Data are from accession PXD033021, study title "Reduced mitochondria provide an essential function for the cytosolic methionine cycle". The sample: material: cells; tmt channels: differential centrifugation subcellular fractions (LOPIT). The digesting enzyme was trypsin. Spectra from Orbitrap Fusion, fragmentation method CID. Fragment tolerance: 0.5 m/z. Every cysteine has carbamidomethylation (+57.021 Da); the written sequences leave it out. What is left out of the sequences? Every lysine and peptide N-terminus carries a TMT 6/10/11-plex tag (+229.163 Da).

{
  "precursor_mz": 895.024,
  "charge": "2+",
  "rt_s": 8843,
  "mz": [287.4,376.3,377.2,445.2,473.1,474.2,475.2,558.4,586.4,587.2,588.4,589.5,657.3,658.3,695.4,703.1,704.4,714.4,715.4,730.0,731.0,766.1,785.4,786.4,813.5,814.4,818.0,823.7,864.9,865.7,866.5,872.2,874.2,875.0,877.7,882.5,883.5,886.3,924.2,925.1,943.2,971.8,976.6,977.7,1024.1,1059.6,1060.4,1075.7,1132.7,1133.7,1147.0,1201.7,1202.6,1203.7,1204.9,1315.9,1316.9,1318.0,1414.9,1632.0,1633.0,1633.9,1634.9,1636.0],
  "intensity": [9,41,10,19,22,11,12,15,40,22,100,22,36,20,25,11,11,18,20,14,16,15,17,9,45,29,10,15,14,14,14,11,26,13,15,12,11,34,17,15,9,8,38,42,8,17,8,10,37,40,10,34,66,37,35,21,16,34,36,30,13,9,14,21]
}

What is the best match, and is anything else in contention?
GWLAGVSWDLVK
ID confidence: near certain

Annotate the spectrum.
376.3 y1, 377.2 y1 isotope, 445.2 a2, 473.1 b2, 475.2 y2, 558.4 a3, 586.4 b3, 588.4 y3, 589.5 y3 isotope, 657.3 b4, 658.3 b4 isotope, 714.4 b5, 785.4 a6, 813.5 b6, 814.4 b6 isotope, 882.5 b7-H2O, 886.3 precursor-H2O++, 976.6 y6, 1075.7 y7, 1132.7 y8, 1201.7 b9, 1203.7 y9

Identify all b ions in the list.
b2, b3, b4, b5, b6 and b9.